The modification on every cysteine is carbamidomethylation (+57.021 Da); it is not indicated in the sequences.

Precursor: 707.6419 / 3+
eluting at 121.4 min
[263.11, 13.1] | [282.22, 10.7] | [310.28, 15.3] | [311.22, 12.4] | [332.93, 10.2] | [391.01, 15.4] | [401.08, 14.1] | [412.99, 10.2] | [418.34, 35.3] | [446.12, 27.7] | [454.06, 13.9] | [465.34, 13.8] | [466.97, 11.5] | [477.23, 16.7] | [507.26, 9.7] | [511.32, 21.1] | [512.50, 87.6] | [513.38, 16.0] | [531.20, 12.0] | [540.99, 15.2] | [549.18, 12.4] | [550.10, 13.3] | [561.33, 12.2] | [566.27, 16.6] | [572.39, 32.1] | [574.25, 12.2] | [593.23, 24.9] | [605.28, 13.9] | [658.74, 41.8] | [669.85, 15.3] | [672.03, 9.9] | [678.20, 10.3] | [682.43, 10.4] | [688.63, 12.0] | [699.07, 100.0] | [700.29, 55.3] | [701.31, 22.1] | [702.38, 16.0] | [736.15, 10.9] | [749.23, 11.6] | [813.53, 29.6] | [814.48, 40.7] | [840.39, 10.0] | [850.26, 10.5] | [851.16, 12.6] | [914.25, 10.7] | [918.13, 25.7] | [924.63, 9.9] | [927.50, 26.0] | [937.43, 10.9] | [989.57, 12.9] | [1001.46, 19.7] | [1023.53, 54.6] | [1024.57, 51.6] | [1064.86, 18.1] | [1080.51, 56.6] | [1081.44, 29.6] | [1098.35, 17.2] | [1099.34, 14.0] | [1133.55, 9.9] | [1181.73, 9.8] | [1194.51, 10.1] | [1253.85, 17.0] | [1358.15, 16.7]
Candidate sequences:
* DDCGTFEDTGPLLQFDYK	0.99
Elemental formula: C93H133N21O34S
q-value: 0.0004
Source protein: Ribosomal RNA processing protein 1 homolog B (RRP1B, Q14684)
Protein's organism: Homo sapiens
Precursor neutral mass: 2119.904 Da
Residues the ladder does not order: D1-C3, G4-T5, F6-D8, P11-L12, F15-D16, Y17-K18
Fragment assignments:
310.28 → y2
572.39 → y4
700.29 → y5
813.53 → y6
1023.53 → y8
1080.51 → y9
540.99 → y9++
1181.73 → y10
391.01 → b3
549.18 → b5
1098.35 → b10
678.20 → b6-H2O
512.50 → y8++ or b9-H2O++
701.31 → y5 13C
1081.44 → y9 13C
1099.34 → b10 13C

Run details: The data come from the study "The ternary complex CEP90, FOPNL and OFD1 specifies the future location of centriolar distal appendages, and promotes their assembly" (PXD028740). In terms of species, the sample is from Homo sapiens. Sample conditions: strain: HEK293 Flp-In T-REx; material: centrosome-nucleus complexes; extract: streptavidin pull-down (BioID). Cleaved with trypsin. How were the spectra acquired? On Orbitrap Fusion, using CID. Fragment masses are of low resolution, good to about 0.5 m/z.